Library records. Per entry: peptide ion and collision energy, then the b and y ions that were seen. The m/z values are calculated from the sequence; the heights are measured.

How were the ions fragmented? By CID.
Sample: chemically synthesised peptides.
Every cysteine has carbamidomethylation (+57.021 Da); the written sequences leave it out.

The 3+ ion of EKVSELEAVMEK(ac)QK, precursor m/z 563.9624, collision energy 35
705.360 : 100 [y5]
493.264 : 61 [b9++]
445.277 : 56 [y3]
574.320 : 52 [y4]
772.387 : 50 [b13++]
623.305 : 36 [b11++]
444.245 : 29 [b4]
353.184 : 26 [y5++]
886.452 : 24 [b8]
402.718 : 23 [y6++]
708.358 : 18 [b12++]
559.300 : 17 [y9++]
985.520 : 17 [b9]
438.236 : 16 [y7++]
804.428 : 16 [y6]
623.821 : 15 [y10++]
815.415 : 10 [b7]
258.145 : 9 [b2]
716.871 : 8 [y12++]
408.211 : 7 [b7++]
502.758 : 7 [y8++]
667.337 : 7 [y11++]
275.171 : 6 [y2]
875.466 : 6 [y7]
686.372 : 5 [b6]
357.213 : 4 [b3]
287.663 : 3 [y4++]
573.288 : 3 [b5]
780.919 : 3 [y13++]
1004.508 : 3 [y8]
343.690 : 2 [b6++]
1116.561 : 2 [b10]
222.626 : 1 [b4++]

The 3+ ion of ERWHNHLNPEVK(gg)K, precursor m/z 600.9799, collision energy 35
544.263 : 100 [b8++]
828.457 : 68 [y6]
714.414 : 66 [y5]
592.789 : 59 [b9++]
430.699 : 41 [b6++]
487.241 : 29 [b7++]
723.332 : 23 [b5]
488.319 : 22 [y3]
706.845 : 11 [b11++]
941.541 : 10 [y7]
357.711 : 9 [y5++]
471.274 : 9 [y7++]
860.391 : 9 [b6]
758.394 : 8 [y11++]
472.230 : 7 [b3]
389.251 : 6 [y2]
539.804 : 6 [y8++]
657.310 : 6 [b10++]
836.445 : 6 [y12++]
609.289 : 5 [b4]
665.355 : 5 [y10++]
827.914 : 5 [b12++]
286.151 : 3 [b2]
309.184 : 3 [y4++]
414.732 : 3 [y6++]
617.362 : 3 [y4]
973.475 : 3 [b7]
1087.518 : 3 [b8]
362.170 : 2 [b5++]
195.129 : 1 [y2++]
305.148 : 1 [b4++]
1078.600 : 1 [y8]

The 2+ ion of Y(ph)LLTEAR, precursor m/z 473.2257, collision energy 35
589.330 : 100 [y5]
357.121 : 74 [b2]
246.156 : 47 [y2]
375.199 : 33 [y3]
571.253 : 23 [b4]
700.295 : 13 [b5]
175.119 : 11 [y1]
771.332 : 10 [b6]
702.414 : 3 [y6]